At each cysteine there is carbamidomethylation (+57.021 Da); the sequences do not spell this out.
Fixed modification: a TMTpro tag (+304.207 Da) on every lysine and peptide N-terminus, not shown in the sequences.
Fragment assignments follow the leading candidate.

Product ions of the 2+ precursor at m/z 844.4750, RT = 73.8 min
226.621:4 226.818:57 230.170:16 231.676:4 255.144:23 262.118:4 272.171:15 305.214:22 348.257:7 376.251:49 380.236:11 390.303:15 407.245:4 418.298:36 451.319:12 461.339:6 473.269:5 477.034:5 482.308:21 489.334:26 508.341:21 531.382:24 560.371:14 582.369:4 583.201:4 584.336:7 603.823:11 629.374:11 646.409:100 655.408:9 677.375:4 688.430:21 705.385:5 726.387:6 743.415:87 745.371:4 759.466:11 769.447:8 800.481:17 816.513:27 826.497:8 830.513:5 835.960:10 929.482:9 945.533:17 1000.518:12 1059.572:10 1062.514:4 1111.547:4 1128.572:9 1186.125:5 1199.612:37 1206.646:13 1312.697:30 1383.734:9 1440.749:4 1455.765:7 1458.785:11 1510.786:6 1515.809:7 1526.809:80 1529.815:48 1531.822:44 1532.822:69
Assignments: 272.171 (y2), 482.308 (y4), 629.374 (y5), 743.415 (y6), 929.482 (y8), 1000.518 (y9), 1128.572 (y10), 1199.612 (y11), 1312.697 (y12), 376.251 (b1), 489.334 (b2), 560.371 (b3), 688.430 (b4), 759.466 (b5), 945.533 (b7), 1059.572 (b8), 1206.646 (b9), 255.144 (y2-NH3), 726.387 (y6-NH3), 1111.547 (y10-NH3), 348.257 (a1), 461.339 (a2), 835.960 (prec-NH3^2), 305.214 (cleaved tag)
Best hit: AIAQAADNFPIPR (high)
Calculated mass: 1686.9378 Da
Precursor error: -1.4 ppm
Share of listed intensity explained: 39%
Backbone bonds with an ion: 9 of 12
Protein: Putative transcriptional regulator (Bd1722, Q6MMB4)
Residues: 207-219
Protein's organism: Bdellovibrio bacteriovorus
Stretches of unproven order: A6-D7, P10-I11, P12-R13

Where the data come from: Species sampled: Bdellovibrio bacteriovorus HD100. Recorded for this sample: strain: HD100 and K-12 MG1655; material: cell pellet; genotype: wild type; medium: Ca/HEPES buffer. The peptides result from digestion with trypsin. MS used: Orbitrap Fusion Lumos.